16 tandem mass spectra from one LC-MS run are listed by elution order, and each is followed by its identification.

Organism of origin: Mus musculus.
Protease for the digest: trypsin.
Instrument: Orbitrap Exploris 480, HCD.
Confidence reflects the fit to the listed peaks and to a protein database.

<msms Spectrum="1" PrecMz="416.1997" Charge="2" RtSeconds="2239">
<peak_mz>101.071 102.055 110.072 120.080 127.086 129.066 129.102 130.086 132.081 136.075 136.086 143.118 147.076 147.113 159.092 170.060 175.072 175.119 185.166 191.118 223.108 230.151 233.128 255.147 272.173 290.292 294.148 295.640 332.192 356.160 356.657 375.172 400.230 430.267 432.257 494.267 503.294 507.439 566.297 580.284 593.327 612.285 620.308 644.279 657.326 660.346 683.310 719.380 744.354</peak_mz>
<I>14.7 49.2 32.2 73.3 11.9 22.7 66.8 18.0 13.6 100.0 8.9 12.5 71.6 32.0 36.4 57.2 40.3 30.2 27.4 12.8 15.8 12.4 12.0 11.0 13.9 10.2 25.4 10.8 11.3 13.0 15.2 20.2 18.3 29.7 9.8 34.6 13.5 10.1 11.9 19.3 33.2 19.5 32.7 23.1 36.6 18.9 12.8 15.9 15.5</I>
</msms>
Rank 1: SSYSLM(+15.99)K
Confidence: 0.99
What each peak is: 129.102 y1-H2O; 130.086 y1-NH3; 136.075 imm(Y); 147.076 a2; 147.113 y1; 175.072 b2; 230.151 y2-CH4SO; 294.148 y2; 430.267 y4-CH4SO; 494.267 y4; 593.327 y5-CH4SO; 657.326 y5; 744.354 y6

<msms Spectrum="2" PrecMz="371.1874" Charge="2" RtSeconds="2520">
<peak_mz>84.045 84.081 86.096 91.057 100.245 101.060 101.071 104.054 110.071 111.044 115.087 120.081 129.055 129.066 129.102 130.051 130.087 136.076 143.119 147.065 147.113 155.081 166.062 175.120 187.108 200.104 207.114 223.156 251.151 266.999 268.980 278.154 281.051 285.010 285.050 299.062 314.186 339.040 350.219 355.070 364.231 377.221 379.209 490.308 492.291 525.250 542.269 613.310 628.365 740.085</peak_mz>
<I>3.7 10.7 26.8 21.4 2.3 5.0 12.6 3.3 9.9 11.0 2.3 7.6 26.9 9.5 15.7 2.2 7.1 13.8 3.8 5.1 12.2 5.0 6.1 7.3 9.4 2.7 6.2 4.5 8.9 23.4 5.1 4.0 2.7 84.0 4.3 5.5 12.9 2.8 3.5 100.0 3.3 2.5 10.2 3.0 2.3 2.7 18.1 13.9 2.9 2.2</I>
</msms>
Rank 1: GAAYGFR
Confidence: 0.95
What each peak is: 101.071 a2; 120.081 imm(F); 129.066 b2; 136.076 imm(Y); 175.120 y1; 200.104 b3; 379.209 y3; 525.250 y4-NH3; 542.269 y4; 613.310 y5

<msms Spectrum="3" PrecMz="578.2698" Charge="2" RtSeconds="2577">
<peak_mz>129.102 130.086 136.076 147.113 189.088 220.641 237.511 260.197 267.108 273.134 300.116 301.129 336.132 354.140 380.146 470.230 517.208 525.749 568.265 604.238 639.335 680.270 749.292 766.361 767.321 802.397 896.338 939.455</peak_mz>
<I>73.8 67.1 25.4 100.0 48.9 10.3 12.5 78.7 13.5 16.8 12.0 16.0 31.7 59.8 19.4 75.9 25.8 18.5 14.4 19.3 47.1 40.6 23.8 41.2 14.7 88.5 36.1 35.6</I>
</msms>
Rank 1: SEHYSYELK
Confidence: 0.99
What each peak is: 129.102 y1-H2O; 130.086 y1-NH3; 136.076 imm(Y); 147.113 y1; 189.088 a2; 260.197 y2; 267.108 internal EH; 273.134 internal HY-CO; 301.129 internal HY; 336.132 b3-H2O; 354.140 b3; 380.146 internal SYE; 470.230 y7++; 517.208 b4; 525.749 y8-H2O++; 604.238 b5; 639.335 y5; 749.292 b6-H2O; 802.397 y6; 896.338 b7; 939.455 y7

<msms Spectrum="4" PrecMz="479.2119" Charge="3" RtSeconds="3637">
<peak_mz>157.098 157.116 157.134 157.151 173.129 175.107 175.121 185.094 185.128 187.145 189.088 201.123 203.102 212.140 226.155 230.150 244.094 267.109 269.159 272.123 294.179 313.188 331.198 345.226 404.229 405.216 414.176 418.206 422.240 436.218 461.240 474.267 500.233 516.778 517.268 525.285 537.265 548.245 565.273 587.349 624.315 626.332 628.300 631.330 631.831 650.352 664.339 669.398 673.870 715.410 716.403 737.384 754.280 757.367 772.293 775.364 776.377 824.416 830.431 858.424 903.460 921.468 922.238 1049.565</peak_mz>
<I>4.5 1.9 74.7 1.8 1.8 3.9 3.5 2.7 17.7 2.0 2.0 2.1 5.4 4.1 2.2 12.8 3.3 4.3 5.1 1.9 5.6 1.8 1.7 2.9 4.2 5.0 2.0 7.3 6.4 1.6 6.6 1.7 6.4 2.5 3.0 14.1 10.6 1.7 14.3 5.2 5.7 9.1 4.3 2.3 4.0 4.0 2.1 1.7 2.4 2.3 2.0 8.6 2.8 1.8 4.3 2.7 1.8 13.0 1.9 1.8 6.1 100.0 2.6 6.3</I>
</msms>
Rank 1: EHFQDDVFNER
Confidence: 0.90
What each peak is: 175.121 y1; 267.109 b2; 414.176 b3; 418.206 y3; 548.245 y4-NH3; 565.273 y4; 664.339 y5; 754.280 b6-H2O; 772.293 b6
Apparently also in the isolation window: ALTTKPSSLDQFK, 3+, precursor 479.26. Ions: 185.128 b2; 294.179 y2; 422.240 y3; 537.265 y4; 650.352 y5; 737.384 y6; 824.416 y7; 921.468 y8; 1049.565 y9

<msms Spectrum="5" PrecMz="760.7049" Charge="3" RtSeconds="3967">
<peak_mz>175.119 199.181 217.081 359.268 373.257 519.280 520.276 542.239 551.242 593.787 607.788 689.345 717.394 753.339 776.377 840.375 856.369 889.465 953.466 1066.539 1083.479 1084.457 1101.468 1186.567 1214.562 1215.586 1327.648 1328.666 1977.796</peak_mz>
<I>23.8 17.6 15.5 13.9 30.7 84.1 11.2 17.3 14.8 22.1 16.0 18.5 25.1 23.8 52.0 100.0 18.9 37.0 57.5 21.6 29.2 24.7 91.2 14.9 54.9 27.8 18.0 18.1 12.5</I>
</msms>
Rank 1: TDLSSHSQTSGILLSSM(+15.99)PSTSK
Confidence: 0.90
What each peak is: 217.081 b2; 519.280 y5; 542.239 b11-H2O++; 551.242 b11++; 607.788 b12++; 689.345 y7-CH4SO; 753.339 y7; 776.377 y8-CH4SO; 840.375 y8; 856.369 b8; 889.465 y9-CH4SO; 953.466 y9; 1066.539 y10; 1083.479 b11-H2O; 1084.457 b11-NH3; 1101.468 b11; 1186.567 a12; 1214.562 b12; 1327.648 b13

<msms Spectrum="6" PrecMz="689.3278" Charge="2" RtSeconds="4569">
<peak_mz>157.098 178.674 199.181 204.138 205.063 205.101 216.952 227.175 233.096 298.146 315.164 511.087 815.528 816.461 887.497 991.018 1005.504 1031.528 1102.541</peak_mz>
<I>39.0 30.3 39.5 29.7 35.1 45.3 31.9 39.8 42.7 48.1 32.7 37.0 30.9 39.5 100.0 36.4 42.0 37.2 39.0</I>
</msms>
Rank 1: GM(+15.99)APAPTDDLFAR
Confidence: 0.90
What each peak is: 205.063 b2; 1005.504 y9; 1102.541 y10

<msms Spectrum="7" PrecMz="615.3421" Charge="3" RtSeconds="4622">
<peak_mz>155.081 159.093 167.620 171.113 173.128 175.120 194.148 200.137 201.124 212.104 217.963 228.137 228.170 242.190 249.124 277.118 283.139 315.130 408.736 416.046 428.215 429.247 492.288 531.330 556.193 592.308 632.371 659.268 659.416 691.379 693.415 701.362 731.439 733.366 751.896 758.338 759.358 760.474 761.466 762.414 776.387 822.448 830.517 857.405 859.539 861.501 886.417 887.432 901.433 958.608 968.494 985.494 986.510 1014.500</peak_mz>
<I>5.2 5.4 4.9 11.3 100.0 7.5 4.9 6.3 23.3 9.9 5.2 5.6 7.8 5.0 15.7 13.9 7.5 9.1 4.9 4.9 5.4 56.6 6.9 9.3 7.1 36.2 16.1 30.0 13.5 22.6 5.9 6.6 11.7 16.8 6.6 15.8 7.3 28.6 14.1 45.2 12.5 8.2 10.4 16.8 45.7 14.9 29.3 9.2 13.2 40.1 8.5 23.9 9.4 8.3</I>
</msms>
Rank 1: TVEEAENIVVTTGVVRK
Confidence: 0.90
What each peak is: 173.128 a2; 201.124 b2; 315.130 internal AEN; 428.215 internal AENI; 659.416 y6; 693.415 y13++; 760.474 y7; 822.448 y15++; 859.539 y8; 886.417 b8; 958.608 y9; 985.494 b9

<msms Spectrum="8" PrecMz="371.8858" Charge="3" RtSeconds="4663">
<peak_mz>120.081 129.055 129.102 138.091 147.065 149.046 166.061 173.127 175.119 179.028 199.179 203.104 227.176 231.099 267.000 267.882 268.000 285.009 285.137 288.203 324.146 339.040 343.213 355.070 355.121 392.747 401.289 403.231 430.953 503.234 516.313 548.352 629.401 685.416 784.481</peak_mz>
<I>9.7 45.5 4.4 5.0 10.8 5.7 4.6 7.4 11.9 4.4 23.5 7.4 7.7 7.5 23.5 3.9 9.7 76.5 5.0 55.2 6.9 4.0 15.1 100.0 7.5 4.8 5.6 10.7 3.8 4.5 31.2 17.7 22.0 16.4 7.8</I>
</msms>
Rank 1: VTEVHFLLR
Confidence: 0.99
What each peak is: 120.081 imm(F); 173.127 a2; 175.119 y1; 288.203 y2; 343.213 y5++; 392.747 y6++; 401.289 y3; 548.352 y4; 685.416 y5; 784.481 y6

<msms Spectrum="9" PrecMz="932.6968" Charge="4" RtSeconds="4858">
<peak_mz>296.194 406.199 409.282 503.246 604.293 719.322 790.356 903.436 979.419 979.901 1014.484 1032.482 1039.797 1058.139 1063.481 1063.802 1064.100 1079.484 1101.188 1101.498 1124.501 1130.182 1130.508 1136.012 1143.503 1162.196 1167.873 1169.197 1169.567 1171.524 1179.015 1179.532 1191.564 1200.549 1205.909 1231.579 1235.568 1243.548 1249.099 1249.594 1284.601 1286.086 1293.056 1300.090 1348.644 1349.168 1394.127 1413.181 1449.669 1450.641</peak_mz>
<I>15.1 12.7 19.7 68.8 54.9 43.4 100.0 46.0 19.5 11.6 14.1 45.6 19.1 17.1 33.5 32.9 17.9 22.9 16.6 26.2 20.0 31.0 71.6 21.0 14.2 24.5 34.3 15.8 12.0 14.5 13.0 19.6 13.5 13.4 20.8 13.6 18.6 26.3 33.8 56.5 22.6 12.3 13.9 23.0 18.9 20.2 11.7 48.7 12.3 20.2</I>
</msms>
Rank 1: ILISLATGNREEGGENRDQAQEDAQEIADTPSGDK
Confidence: 0.90
What each peak is: 406.199 y4; 409.282 b4-H2O; 503.246 y5; 604.293 y6; 719.322 y7; 790.356 y8; 903.436 y9; 1014.484 y10-H2O; 1032.482 y10; 1039.797 y29+++; 1063.481 y30+++; 1130.182 y32+++; 1130.508 y32+++ iso1; 1143.503 y11-NH3; 1167.873 y33+++; 1179.015 y22-NH3++; 1231.579 y12; 1249.099 b23++; 1249.594 b23++ iso1; 1284.601 b24++; 1348.644 b25++; 1413.181 b26++

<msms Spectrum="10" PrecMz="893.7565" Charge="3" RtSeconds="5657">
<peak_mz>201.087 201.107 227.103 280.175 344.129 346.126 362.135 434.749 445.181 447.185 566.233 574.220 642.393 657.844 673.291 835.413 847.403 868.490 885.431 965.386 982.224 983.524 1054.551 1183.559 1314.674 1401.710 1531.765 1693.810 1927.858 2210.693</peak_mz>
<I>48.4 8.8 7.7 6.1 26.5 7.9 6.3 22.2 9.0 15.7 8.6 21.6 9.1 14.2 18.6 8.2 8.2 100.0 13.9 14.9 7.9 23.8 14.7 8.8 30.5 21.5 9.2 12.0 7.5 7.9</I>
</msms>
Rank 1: EALPMDTEVYESPYADPEEIRPK
Confidence: 0.90
What each peak is: 201.087 b2; 227.103 internal PE; 344.129 internal PMD; 346.126 internal DTE; 434.749 y7++; 447.185 internal PYAD; 574.220 internal PMDTE; 642.393 y5; 657.844 y11++; 673.291 internal PMDTEV; 847.403 y14++; 868.490 y7; 983.524 y8; 1054.551 y9; 1183.559 y20++; 1314.674 y11; 1401.710 y12; 1693.810 y14

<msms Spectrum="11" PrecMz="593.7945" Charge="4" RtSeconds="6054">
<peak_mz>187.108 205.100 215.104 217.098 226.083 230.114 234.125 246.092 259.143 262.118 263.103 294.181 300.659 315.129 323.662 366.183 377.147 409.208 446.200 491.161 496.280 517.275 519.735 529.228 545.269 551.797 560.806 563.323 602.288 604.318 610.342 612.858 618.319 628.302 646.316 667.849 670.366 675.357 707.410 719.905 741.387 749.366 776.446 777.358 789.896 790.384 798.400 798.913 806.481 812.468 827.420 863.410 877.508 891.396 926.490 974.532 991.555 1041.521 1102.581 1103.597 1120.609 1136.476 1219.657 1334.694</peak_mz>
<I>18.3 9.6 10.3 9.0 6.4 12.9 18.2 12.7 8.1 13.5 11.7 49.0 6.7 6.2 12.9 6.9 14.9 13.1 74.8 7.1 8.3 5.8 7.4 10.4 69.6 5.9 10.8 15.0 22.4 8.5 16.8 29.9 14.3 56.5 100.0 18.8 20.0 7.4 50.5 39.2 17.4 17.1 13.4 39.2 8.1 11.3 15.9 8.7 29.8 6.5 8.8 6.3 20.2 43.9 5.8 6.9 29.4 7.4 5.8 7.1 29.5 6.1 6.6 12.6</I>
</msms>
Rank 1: SRSDVTMNFDVENAVLGKDFK
Confidence: 0.99
What each peak is: 187.108 internal DV-CO; 215.104 internal DV; 234.125 internal NF-CO; 246.092 internal MN; 262.118 internal NF; 263.103 internal FD; 294.181 y2; 315.129 internal ENA; 323.662 b6++; 377.147 internal NFD; 409.208 y3; 446.200 b4; 496.280 y9++; 517.275 a5; 519.735 b9++; 545.269 b5; 551.797 y10-H2O++; 560.806 y10++; 610.342 y11++; 618.319 a6; 628.302 b6-H2O; 646.316 b6; 667.849 y12++; 707.410 y6; 741.387 y13++; 749.366 a7; 777.358 b7; 789.896 y14-NH3++; 798.400 y14++; 806.481 y7; 863.410 a8; 877.508 y8; 891.396 b8; 974.532 y9-NH3; 991.555 y9; 1102.581 y10-H2O; 1120.609 y10; 1136.476 b10-NH3; 1219.657 y11; 1334.694 y12

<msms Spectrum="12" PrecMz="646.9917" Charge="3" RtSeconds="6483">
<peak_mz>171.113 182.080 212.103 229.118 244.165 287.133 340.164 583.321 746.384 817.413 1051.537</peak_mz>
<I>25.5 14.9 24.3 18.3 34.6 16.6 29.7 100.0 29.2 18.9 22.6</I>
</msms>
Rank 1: GLVEFQDVSFAYPNQPK
Confidence: 0.90
What each peak is: 171.113 b2; 212.103 internal PN; 229.118 internal VE; 244.165 y2; 340.164 internal PNQ; 583.321 y5; 746.384 y6; 817.413 y7; 1051.537 y9

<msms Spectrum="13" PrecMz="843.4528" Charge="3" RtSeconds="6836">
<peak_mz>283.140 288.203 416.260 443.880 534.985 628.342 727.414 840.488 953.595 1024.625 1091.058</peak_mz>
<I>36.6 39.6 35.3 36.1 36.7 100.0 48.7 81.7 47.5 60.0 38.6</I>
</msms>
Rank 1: AGVKPDAPDQEPEGLALLVPDIQR
Confidence: 0.90
What each peak is: 416.260 y3; 628.342 y5; 727.414 y6; 840.488 y7; 953.595 y8; 1024.625 y9

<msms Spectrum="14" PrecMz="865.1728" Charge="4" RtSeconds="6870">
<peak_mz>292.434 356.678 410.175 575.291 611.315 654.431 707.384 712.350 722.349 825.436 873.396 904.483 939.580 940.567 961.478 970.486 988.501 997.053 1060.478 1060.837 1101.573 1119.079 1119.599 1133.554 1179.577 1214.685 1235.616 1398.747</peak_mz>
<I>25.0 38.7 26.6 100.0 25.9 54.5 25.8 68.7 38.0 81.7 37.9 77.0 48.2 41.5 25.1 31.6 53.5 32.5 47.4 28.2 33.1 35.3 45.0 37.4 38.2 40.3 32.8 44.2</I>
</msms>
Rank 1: NAQGKDQMWYEDALASNHAIILYLHGNAGTR
Confidence: 0.90
What each peak is: 356.678 y7++; 575.291 y6; 712.350 y7; 825.436 y8; 873.396 b8; 904.483 y17++; 970.486 y9-H2O; 988.501 y9; 1101.573 y10; 1214.685 y11; 1235.616 b22++

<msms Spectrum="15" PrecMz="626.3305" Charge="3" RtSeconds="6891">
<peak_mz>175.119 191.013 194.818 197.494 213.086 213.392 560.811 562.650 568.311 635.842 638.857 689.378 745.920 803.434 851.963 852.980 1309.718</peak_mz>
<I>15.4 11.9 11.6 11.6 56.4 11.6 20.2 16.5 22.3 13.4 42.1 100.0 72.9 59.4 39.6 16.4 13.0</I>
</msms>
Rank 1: SSPDLTGVVAVYEDLRR
Confidence: 0.90
What each peak is: 175.119 y1; 213.086 internal PD; 560.811 y9++; 568.311 y15+++; 638.857 y11++; 689.378 y12++; 745.920 y13++; 803.434 y14++; 851.963 y15++

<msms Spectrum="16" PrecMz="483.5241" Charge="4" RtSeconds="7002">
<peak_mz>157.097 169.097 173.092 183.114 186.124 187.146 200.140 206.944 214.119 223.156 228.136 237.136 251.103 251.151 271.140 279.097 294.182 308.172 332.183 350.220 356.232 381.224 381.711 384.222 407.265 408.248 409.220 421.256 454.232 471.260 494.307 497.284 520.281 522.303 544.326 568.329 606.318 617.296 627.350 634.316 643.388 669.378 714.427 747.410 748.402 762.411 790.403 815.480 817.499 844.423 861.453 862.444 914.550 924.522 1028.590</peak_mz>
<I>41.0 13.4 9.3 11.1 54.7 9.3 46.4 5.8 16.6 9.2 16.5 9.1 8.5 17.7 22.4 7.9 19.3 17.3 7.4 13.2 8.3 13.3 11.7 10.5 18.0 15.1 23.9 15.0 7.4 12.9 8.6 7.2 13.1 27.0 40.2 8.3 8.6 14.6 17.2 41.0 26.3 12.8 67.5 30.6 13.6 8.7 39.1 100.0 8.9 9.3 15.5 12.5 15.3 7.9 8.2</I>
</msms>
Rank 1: GVNLKDYLNVTAVHLFK
Confidence: 0.99
What each peak is: 157.097 b2; 173.092 internal TA; 186.124 internal VN-CO; 200.140 internal NL-CO; 214.119 internal VN; 223.156 internal HL-CO; 228.136 internal NL; 237.136 internal VH; 251.103 internal DY-CO; 251.151 internal HL; 271.140 b3; 279.097 internal DY; 294.182 y2; 308.172 internal AVH; 350.220 internal VHL; 356.232 a4; 381.224 y10+++; 384.222 b4; 407.265 y3; 408.248 y7++; 409.220 internal TAVH; 421.256 internal AVHL; 471.260 internal NLKD; 494.307 b5-H2O; 497.284 internal VHLF; 544.326 y4; 627.350 b6; 643.388 y5; 714.427 y6; 762.411 a7; 790.403 b7; 815.480 y7; 914.550 y8; 1028.590 y9